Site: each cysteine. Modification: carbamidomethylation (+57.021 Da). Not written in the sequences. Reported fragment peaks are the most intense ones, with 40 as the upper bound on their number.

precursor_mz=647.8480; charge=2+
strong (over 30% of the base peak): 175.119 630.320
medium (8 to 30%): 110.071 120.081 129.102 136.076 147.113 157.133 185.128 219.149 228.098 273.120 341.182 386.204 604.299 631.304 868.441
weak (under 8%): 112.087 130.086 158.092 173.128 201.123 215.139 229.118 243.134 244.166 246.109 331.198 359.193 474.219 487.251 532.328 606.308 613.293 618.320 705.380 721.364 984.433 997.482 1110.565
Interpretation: AILEYTGVSDVK (high, 90%)
Modified residues: none
Molecular formula: C58H95N13O20
Precursor error: -0.1 ppm
Cleavages seen: 5 of 11
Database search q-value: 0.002
Residues the ladder does not order: A1-I2, T6-V11
Identified fragments: 129.102: y1-18, 130.086: y1-17, 136.076: immonium Y, 147.113: y1, 157.133: a2, 185.128: b2, 705.380: y7, 868.441: y8, 997.482: y9, 1110.565: y10

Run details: The peptides come from proteins digested with trypsin. Tandem mass spectra were obtained on Orbitrap Exploris 480 by means of HCD fragmentation.